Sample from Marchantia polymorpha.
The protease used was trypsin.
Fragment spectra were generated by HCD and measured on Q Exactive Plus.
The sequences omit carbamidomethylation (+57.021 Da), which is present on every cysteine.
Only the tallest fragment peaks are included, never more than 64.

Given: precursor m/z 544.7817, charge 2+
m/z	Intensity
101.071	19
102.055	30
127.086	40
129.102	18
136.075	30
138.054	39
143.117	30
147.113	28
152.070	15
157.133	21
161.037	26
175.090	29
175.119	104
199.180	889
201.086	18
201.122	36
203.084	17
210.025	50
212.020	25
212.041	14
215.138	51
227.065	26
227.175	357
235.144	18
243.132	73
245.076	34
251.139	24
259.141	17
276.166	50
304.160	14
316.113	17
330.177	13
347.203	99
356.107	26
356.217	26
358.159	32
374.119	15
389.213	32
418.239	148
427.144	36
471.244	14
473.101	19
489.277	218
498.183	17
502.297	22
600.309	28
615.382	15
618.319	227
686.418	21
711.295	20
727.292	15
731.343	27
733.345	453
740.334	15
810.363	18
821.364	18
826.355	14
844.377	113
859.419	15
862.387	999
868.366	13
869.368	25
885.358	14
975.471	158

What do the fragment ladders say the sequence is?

The neutral mass is 1087.549 Da for the 2+ precursor at m/z 544.7817.

y-ion ladder, read starting at the C-terminus, from H2O plus a proton (19.018):
y1 175.119: +156.101 = R
y2 276.166: +101.047 = T
y3 347.203: +71.037 = A
y4 418.239: +71.036 = A
y5 489.277: +71.038 = A
y6 618.319: +129.042 = E
y7 733.345: +115.026 = D
y8 862.387: +129.042 = E
y9 975.471: +113.084 = L/I
The gap from the last y ion to the whole peptide (MH+) is 113.09, which corresponds to L/I

b series | from N-terminus | start H+ (1.007):
b2 227.175: +226.168 = maybe L/I + L/I
b3 356.217: +129.042 = E
b4 471.244: +115.027 = D

This spectrum was matched to LLEDEAAATR, which has a computed mass of 1087.551 Da. Note that the steps do not separate L from I.

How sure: 99%
Identified fragments: 102.055: imm E | 175.119: y1 | 199.180: a2 | 201.086: EA internal | 215.138: LE-CO internal | 227.065: ED-H2O internal | 227.175: b2 | 243.132: LE internal | 245.076: ED internal | 259.141: y2-NH3 | 276.166: y2 | 316.113: DEA internal | 330.177: y3-NH3 | 347.203: y3 | 356.107: EDE-H2O internal | 356.217: b3 | 358.159: LED internal | 374.119: EDE internal | 418.239: y4 | 471.244: b4 | 489.277: y5 | 600.309: y6-H2O | 618.319: y6 | 733.345: y7 | 844.377: y8-H2O | 862.387: y8 | 975.471: y9